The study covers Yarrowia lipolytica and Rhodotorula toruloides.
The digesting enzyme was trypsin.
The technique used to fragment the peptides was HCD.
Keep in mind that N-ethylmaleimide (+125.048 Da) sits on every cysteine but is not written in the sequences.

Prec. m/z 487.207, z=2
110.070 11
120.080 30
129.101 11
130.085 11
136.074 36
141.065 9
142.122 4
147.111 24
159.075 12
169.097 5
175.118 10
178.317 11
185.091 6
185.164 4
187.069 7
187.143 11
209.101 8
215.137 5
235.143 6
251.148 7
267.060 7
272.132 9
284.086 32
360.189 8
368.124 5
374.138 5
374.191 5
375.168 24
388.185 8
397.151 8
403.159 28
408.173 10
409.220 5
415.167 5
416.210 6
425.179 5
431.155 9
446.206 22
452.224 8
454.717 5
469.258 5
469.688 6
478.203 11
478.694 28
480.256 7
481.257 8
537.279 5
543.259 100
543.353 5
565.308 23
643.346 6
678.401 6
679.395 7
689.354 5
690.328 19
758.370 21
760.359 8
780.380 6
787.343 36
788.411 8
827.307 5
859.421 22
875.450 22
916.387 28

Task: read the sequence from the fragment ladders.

From precursor m/z 487.207 and charge 2+, the neutral mass comes to 972.399 Da.

y ions read from the C-terminal end; the starting point is water plus a proton (19.018):
y1 147.111: +128.093 = K
y2 375.168: +228.057 = C(+125.05)
y3 446.206: +71.038 = A
y4 543.259: +97.053 = P
y5 690.328: +147.069 = F
y6 787.343: +97.015 = D(-18.01)
y7 916.387: +129.044 = E
Intact peptide (MH+) less the final y ion: 57.02 = G

b ladder, starting at 1.007 for a proton, read from the N-terminus:
b(n) 187.069: +186.062 = a gap that could be W, or A + D, or E + G
b(n) 284.086: +97.017 = D(-18.01)
b(n) 431.155: +147.069 = F
b(n) 827.307: +396.152 = a gap, left open
Spacing between the final b ion and MH+ minus water: 128.09 = K

The matching sequence is GED[-18.0106]FPACK, which has a calculated mass of 972.401 Da.

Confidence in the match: 90%
Ions assigned:
| m/z | ion |
|---|---|
| 120.080 | imm F |
| 129.101 | y1-H2O |
| 130.085 | y1-NH3 |
| 147.111 | y1 |
| 159.075 | a2 |
| 169.097 | PA internal |
| 187.069 | b2 |
| 272.132 | y4^2 |
| 284.086 | b3 |
| 375.168 | y2 |
| 397.151 | PAC internal |
| 403.159 | a4 |
| 431.155 | b4 |
| 446.206 | y3 |
| 478.203 | parent-H2O^2 |
| 478.694 | parent-NH3^2 |
| 543.259 | y4 |
| 690.328 | y5 |
| 787.343 | y6 |
| 827.307 | b7 |
| 916.387 | y7 |